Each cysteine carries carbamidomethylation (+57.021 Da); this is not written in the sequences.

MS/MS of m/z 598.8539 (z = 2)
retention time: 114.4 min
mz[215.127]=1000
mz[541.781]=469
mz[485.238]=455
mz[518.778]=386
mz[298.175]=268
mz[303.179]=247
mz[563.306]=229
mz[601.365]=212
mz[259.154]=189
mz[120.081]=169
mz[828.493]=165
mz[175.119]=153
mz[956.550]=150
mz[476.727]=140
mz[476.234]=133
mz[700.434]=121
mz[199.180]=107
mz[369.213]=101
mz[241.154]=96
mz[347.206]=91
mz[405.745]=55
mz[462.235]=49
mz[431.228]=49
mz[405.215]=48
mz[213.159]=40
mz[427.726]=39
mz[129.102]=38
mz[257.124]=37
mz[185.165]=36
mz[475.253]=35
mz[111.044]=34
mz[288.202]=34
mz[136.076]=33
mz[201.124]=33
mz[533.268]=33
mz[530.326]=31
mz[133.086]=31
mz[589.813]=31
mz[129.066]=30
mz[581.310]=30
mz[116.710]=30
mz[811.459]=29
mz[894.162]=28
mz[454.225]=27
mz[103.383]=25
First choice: [+27.9949]-LVGAQVAELIR (very likely)
Modified residues: formylation on the N-terminus | Formula: C53H93N15O16 | Calculated monoisotopic mass: 1195.6925 Da | Error: +0.6 ppm | Bonds covered: 8 of 10 | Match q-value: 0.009 | Measured neutral mass: 1195.693 Da
Labelled peaks: 175.119 = y1; 213.159 = a2; 241.154 = b2; 257.124 = internal GAQ; 288.202 = y2; 298.175 = b3; 369.213 = b4; 405.745 = y7-H2O^2; 530.326 = y4; 601.365 = y5; 700.434 = y6; 811.459 = y7-NH3; 828.493 = y7; 956.550 = y9

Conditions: The digestion used trypsin. The mass spectrometer was Q Exactive HF.